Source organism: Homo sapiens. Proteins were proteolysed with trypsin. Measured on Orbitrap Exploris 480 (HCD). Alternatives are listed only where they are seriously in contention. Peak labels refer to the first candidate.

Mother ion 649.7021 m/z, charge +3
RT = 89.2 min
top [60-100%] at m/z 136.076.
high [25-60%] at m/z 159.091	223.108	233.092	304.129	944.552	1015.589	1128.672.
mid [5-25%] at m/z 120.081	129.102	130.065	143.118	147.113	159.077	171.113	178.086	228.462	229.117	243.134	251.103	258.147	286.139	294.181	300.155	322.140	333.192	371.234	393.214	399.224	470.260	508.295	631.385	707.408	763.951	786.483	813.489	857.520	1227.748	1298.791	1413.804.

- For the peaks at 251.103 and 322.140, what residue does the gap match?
  Measured gap 71.037 versus residue mass 71.037: a match to alanine (A).

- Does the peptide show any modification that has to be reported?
  None to report.

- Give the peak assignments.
    129.102 y1-18
  136.076 immonium Y
  143.118 internal AV-28
  147.113 y1
  159.077 internal SA
  171.113 internal AV
  223.108 a2
  229.117 internal LD
  233.092 b2-18
  251.103 b2
  258.147 y2-18
  286.139 internal DAV
  300.155 internal LDA
  304.129 b3-18
  322.140 b3
  399.224 internal AVLD
  508.295 y10^2
  707.408 y14^2
  763.951 y15^2
  786.483 y7
  813.489 y16^2
  857.520 y8
  944.552 y9
  1015.589 y10
  1128.672 y11
  1227.748 y12
  1413.804 y14

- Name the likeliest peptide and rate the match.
  YSAVLDAVIASAGLLRAEK (99%)

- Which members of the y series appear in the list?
  y1, y7, y8, y9, y10, y11, y12, y14, y15 and y16.

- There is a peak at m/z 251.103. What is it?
  m/z: 251.103 | Ion: b2 | Description: the first 2 residues (YS), charge 1+